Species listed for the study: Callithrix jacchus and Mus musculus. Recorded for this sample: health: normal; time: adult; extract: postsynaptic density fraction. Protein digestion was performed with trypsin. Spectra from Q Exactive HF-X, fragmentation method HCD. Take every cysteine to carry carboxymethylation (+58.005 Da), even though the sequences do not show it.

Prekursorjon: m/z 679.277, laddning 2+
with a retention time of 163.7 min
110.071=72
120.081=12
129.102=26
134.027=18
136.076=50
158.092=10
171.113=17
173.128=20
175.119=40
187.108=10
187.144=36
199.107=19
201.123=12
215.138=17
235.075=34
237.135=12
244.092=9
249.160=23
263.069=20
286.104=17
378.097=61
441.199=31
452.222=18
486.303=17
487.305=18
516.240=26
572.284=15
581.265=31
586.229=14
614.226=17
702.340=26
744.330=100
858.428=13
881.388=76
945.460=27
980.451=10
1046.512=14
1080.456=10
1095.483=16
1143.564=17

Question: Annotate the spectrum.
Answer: immonium H = 110.07; immonium Y = 136.08; y1-NH3+ = 158.09; y1+ = 175.12; a2+ = 235.08; int(VH) = 237.14; int(EN) = 244.09; b2+ = 263.07; b3+ = 378.10; y6++ = 441.20; y3+ = 452.22; y4+ = 581.27; a5+ = 586.23; b5+ = 614.23; y5+ = 744.33; y6+ = 881.39; y7+ = 980.45; y8+ = 1095.48

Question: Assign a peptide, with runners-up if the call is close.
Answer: TCDVHYENYR
Match confidence: 99%